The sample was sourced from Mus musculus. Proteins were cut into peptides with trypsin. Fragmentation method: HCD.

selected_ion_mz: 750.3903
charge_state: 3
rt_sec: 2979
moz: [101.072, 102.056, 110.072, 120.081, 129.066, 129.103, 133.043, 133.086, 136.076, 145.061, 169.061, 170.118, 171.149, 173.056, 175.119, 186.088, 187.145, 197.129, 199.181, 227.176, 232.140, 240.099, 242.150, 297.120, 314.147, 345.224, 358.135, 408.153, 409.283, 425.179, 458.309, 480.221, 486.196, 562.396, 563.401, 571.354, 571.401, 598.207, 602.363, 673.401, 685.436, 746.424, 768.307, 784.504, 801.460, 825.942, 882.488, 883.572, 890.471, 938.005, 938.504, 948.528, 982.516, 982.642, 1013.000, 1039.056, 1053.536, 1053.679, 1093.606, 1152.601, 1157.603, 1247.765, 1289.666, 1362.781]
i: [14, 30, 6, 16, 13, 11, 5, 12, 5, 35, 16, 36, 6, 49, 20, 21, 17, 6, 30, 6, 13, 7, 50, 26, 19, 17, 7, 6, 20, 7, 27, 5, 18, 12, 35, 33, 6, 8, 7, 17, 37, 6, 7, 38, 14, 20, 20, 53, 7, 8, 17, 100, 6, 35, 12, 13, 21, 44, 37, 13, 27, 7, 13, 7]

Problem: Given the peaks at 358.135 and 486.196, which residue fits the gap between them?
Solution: The gap is 128.061, which matches glutamine (Q), residue mass 128.059.

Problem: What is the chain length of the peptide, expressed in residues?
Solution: A total of 20 residues.

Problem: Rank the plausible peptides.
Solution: (+43.01)-EGQQLC(+57.02)QDGHAVVVNILIGR (strong)

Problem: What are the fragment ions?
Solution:
immonium Q: 101.072
immonium E: 102.056
immonium H: 110.072
immonium C(cam): 133.043
a1: 145.061
b1: 173.056
y1: 175.119
y2: 232.140
internal GQQ: 314.147
y3: 345.224
b3: 358.135
y4: 458.309
b4: 486.196
y6: 685.436
y7: 784.504
y15^2+: 825.942
y16^2+: 882.488
y8: 883.572
y17-NH3^2+: 938.005
y9: 982.642
y19^2+: 1039.056
y10: 1053.679
y12: 1247.765
y13: 1362.781

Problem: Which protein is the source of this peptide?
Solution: 2-hydroxyacyl-CoA lyase 2 (Ilvbl, Q8BU33), residues 603 to 622.